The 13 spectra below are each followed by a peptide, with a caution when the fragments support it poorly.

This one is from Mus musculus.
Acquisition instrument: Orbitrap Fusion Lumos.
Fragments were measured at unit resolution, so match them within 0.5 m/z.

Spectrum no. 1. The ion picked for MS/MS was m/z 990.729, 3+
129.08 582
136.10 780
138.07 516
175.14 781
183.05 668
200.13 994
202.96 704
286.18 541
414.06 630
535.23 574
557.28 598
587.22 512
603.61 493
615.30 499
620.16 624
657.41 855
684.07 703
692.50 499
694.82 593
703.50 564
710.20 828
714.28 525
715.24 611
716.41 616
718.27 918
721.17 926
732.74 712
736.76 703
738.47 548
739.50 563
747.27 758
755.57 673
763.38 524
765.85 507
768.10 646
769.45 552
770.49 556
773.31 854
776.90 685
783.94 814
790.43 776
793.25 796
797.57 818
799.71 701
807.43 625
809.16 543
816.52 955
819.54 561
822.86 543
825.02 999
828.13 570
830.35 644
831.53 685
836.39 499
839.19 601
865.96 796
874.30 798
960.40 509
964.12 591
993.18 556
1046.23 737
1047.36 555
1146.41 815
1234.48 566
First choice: no peptide assigned

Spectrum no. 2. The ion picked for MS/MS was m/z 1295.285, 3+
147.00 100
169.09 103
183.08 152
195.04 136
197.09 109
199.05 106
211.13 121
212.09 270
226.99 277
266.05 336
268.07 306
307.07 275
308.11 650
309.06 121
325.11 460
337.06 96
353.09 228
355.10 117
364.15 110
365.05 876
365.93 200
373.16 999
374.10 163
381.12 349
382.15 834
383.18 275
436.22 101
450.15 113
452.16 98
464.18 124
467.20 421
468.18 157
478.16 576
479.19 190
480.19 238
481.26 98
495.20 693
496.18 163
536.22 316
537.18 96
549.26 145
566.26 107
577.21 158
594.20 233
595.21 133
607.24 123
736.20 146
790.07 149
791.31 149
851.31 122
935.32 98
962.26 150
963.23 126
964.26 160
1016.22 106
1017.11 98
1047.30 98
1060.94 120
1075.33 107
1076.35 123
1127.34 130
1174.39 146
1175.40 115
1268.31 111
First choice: no reliable match

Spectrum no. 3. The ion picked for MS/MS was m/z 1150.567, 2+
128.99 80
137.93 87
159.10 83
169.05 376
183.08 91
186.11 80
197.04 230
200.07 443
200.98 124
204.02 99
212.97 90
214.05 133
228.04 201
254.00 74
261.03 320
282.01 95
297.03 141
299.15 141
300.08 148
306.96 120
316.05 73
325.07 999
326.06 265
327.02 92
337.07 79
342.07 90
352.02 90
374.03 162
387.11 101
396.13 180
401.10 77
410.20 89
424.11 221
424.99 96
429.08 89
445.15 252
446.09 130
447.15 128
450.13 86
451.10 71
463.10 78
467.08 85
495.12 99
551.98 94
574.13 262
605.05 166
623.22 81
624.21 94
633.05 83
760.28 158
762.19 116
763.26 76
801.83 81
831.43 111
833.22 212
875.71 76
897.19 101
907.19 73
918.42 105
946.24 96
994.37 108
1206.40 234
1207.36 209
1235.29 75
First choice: no reliable match

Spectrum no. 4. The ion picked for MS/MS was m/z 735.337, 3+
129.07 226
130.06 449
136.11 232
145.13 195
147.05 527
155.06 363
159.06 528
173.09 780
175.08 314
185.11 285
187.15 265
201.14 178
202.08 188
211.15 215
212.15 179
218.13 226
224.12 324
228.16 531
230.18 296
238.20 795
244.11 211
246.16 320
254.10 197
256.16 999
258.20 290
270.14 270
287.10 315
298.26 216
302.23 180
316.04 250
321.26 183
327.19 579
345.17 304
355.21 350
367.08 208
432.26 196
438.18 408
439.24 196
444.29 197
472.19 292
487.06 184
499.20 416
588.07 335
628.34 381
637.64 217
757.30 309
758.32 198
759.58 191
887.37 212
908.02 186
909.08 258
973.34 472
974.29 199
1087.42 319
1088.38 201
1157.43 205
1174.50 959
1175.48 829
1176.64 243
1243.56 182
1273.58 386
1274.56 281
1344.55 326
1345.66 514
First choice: EQNQKERDAICM(ox)S(ph)LDGLR as its M+2 isotope (low, 40%); else EQN(deam)QKERDAICM(ox)S(ph)LDGLR as its M+1 isotope (very low, 15%); else another sequence or form (low, 45%)
Peaks accounted for, assuming the first: y1 (175.08), y3 (345.17), y3^2 (173.09), y7 (887.37), y7^2 (444.29), y10 (1174.50), y10^2 (588.07), b2 (258.20), b5 (628.34), b6 (757.30), y2-H2O (270.14), y3-H2O (327.19), y10-NH3 (1157.43), b16-H3PO4^2 (909.08), a2 (230.18), a4 (472.19), b6 iso1 (758.32), y10 iso1 (1175.48)

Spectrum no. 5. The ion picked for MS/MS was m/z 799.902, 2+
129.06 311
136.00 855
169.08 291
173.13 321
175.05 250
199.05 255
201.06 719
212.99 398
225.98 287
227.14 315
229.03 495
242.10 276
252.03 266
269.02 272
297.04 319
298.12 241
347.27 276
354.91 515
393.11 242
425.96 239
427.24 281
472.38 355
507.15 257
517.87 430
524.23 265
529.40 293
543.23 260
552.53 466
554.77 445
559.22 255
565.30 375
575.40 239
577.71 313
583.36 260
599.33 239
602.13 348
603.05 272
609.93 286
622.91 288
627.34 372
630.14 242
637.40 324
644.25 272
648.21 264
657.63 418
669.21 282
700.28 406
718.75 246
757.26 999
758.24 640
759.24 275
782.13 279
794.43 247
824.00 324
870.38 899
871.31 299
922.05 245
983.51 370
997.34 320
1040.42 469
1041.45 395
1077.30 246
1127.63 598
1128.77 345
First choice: DLY(ph)SGLIGPLIVCR (high, 98%)
Molecular formula: C69H116N17O22PS | Monoisotopic mass: 1597.7939 Da | Protein: Ceruloplasmin (Cp, Q61147) | Position in protein: 883-896 | Protein's organism: Mus musculus
Peaks accounted for: y1 (175.05), y6 (700.28), y7 (757.26), y8 (870.38), y9 (983.51), y10 (1040.42), y11 (1127.63), b2 (229.03), b4 (559.22), a2 (201.06), y7 iso1 (758.24), y8 iso1 (871.31), y10 iso1 (1041.45), y11 iso1 (1128.77)

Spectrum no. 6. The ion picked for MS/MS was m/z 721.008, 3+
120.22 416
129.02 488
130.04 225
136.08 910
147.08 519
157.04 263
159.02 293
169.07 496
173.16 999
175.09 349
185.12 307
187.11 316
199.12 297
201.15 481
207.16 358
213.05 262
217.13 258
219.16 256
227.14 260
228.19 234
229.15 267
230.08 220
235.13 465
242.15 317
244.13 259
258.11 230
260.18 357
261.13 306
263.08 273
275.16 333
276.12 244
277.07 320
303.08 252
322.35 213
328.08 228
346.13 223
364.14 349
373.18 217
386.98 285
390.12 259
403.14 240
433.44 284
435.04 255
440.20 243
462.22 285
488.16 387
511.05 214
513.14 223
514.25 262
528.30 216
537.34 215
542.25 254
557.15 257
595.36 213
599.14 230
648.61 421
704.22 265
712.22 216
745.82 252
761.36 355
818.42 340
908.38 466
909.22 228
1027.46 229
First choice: no confident match

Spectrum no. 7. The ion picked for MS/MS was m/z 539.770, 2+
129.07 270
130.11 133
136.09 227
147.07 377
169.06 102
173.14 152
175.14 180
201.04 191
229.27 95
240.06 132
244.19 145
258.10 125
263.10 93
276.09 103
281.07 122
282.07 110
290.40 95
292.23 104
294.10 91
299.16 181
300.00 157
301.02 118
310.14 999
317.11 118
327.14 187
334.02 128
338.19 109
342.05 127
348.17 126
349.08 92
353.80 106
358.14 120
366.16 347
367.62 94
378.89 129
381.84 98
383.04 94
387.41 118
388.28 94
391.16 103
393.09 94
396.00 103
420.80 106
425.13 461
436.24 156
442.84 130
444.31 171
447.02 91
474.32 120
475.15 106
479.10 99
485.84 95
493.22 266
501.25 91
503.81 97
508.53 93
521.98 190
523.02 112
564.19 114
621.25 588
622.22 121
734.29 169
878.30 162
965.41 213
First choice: LSRAEPT(ph)PK (low, 40%); else LS(ph)RAEPTPK (very low, 35%); else LSVNSHFM(ox)K (very low, 5%); else another sequence or form (very low, 20%)
Peaks accounted for, assuming the first: y1 (147.07), y2 (244.19), y3 (425.13), y7 (878.30), y8 (965.41), b2 (201.04), y1-H2O (129.07), y3-H3PO4 (327.14), a2 (173.14)

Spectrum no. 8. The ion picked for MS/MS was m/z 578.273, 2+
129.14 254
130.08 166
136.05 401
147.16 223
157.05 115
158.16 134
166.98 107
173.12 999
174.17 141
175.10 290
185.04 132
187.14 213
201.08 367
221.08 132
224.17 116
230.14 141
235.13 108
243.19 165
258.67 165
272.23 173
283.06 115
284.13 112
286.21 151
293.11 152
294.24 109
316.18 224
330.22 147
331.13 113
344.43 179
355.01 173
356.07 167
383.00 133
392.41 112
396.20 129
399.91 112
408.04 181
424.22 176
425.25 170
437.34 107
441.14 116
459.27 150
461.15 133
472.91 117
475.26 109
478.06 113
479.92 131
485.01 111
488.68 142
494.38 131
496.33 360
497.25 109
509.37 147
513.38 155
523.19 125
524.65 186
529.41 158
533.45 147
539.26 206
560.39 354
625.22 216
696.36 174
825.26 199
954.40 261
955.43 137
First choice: EAES(ph)QARKR as its M+1 isotope (fairly high, 90%); else SLEEAEAYSR as its M+1 isotope (very low, 5%)
Molecular formula: C42H76N17O19P | Monoisotopic mass: 1153.5241 Da
Peaks accounted for, assuming the first: y1 (175.10), y3 (459.27), y6 (825.26), y7 (954.40), b2 (201.08), b3 (330.22), b5 (625.22), y1-H2O (157.05), y2-NH3 (286.21), a2 (173.12), y8^2 or y4-NH3 (513.38), y7 iso1 (955.43)

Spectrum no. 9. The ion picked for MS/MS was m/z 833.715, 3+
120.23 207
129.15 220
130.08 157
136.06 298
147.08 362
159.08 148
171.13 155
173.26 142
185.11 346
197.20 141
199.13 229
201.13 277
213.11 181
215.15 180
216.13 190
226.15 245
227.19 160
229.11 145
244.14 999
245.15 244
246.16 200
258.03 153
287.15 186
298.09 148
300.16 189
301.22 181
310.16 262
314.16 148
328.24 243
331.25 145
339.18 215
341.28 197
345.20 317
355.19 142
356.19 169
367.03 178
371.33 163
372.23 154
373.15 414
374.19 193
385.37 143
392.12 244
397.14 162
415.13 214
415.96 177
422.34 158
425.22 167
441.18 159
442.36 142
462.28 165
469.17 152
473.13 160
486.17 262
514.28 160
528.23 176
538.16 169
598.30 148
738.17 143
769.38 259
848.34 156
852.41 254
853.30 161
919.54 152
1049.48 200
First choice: not identified

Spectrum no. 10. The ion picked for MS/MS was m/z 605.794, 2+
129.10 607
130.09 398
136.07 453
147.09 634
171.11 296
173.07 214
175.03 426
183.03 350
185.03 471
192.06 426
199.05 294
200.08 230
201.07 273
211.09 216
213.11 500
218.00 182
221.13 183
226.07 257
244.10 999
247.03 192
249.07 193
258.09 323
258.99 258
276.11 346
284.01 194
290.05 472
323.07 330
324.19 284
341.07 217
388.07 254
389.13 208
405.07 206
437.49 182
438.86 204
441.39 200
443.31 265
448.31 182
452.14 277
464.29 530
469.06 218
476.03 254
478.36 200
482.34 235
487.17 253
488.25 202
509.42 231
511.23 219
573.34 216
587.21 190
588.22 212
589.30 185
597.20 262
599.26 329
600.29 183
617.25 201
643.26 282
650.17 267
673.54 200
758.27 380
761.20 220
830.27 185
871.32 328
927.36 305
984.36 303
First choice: not identified

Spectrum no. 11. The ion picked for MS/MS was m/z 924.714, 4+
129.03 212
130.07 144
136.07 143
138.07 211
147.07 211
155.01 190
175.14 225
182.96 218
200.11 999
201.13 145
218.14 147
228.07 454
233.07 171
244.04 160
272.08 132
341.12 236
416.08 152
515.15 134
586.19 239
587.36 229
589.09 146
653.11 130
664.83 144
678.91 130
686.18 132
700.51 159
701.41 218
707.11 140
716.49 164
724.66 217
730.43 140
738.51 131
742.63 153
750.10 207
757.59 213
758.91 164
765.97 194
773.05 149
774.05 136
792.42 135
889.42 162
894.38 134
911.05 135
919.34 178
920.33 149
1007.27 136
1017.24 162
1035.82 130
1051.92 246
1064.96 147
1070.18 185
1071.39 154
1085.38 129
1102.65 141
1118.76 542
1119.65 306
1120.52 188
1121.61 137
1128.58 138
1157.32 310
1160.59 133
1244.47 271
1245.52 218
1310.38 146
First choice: no confident match

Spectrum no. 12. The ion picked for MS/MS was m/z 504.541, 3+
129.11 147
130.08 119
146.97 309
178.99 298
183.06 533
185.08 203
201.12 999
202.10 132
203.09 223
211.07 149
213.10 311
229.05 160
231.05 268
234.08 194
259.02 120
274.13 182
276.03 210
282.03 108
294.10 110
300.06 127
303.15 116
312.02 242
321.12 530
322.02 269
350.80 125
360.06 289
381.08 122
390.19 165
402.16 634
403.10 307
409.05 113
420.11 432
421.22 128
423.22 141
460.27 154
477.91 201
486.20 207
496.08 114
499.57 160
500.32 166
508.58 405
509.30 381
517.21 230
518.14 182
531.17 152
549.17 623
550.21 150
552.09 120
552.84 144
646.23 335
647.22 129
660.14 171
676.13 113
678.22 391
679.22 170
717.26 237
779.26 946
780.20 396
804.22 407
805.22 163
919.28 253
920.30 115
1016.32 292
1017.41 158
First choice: not identified

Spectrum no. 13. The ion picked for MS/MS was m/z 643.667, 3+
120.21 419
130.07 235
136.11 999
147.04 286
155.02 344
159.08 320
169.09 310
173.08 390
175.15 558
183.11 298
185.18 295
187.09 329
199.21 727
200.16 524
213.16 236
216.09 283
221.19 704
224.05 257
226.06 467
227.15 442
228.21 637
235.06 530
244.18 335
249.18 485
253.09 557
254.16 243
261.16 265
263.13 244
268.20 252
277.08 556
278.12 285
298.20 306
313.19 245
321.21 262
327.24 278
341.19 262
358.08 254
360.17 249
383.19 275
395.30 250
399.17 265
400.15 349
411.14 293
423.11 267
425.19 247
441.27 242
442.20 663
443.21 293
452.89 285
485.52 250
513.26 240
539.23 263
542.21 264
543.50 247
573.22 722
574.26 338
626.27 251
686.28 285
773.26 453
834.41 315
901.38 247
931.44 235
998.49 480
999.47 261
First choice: unknown